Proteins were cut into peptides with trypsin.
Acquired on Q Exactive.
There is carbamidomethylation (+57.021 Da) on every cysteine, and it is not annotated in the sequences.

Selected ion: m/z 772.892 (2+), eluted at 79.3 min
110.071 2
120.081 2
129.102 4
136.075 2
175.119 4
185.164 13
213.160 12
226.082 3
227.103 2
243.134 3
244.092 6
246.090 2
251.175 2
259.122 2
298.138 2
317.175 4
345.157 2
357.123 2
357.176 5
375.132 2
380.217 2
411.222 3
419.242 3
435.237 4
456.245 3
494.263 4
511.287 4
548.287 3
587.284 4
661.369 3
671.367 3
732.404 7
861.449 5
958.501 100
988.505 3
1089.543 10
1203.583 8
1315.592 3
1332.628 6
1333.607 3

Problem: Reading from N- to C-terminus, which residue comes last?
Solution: The residue is arginine (R).

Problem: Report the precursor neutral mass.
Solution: The neutral mass is 1543.769 Da, from (m/z − 1.00728) × 2.

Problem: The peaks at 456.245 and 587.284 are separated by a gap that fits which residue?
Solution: The separation is 131.039, consistent with methionine (M) at residue mass 131.040.

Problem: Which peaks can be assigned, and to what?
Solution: y1 175.119, a2 185.164, b2 213.160, internal EN-H2O 226.082, internal PE 227.103, internal LE 243.134, internal EN 244.092, internal NM 246.090, internal PEA 298.138, internal ENM-H2O 357.123, internal LEN 357.176, internal ENM 375.132, internal PEAL 411.222, y3 419.242, b4 456.245, y4 548.287, b5 587.284, y5 661.369, y6 732.404, y7 861.449, y8 958.501, y9 1089.543, y10 1203.583, y11-NH3 1315.592, y11 1332.628

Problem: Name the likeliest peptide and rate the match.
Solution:
#1 VLENMPEALELMR [high, 99%]